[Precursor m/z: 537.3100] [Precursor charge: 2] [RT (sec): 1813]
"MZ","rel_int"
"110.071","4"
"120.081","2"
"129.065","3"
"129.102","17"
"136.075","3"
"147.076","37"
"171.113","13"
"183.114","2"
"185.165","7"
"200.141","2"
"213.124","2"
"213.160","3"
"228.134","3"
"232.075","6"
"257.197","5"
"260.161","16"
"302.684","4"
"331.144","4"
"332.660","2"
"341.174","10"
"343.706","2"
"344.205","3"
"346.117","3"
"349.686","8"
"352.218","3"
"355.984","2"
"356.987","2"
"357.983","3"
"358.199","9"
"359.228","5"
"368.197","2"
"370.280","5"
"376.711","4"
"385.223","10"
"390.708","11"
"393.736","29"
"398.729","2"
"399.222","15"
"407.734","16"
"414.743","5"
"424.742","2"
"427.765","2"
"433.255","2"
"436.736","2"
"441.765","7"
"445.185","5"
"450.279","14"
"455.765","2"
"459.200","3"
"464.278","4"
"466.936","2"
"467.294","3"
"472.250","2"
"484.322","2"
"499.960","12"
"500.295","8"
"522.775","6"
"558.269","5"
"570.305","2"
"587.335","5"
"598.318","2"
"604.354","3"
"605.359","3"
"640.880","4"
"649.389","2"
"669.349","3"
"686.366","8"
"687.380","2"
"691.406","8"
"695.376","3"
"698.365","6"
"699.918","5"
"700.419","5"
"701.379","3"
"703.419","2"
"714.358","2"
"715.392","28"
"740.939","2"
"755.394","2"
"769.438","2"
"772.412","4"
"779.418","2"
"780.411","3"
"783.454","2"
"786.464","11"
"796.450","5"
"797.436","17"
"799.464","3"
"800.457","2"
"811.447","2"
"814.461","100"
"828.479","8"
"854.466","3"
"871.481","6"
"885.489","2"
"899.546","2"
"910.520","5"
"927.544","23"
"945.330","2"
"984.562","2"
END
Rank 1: KKLNCQVIGA (prob. 99%)
PTMs: none
Formula: C46H84N14O13S
Backbone bonds with an ion: 8 of 9
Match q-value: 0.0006
Source protein: Peroxiredoxin-1 (PRDX1, Q06830)
Protein positions: 67-76
Species: Homo sapiens
Measured neutral mass: 1072.605 Da
Peak assignments: 147.076 y2 | 260.161 y3 | 359.228 y4 | 257.197 b2 | 370.280 b3 | 484.322 b4 | 587.335 b5 | 715.392 b6 | 358.199 b6^2 | 814.461 b7 | 407.734 b7^2 | 927.544 b8 | 464.278 b8^2 | 984.562 b9 | 129.065 y2-H2O | 467.294 b4-NH3 | 570.305 b5-NH3 | 698.365 b6-NH3 | 349.686 b6-NH3^2 | 796.450 b7-H2O | 797.436 b7-NH3 | 398.729 b7-H2O^2 | 399.222 b7-NH3^2 | 910.520 b8-NH3 | 455.765 b8-NH3^2 | 786.464 a7 | 899.546 a8 | 171.113 internal IG | 185.165 internal VI-CO | 200.141 internal LN-CO | 213.160 internal VI | 228.134 internal LN | 232.075 internal CQ | 331.144 internal LNC | 346.117 internal NCQ | 445.185 internal NCQV | 459.200 internal LNCQ

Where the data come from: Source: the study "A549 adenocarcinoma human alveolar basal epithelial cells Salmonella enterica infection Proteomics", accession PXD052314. The study covers Escherichia coli and Homo sapiens. Sample conditions: strain: A549; material: cells. Prep note: protease digestion skipped. Peptides were fragmented with HCD and the spectra were recorded on Orbitrap Exploris 480.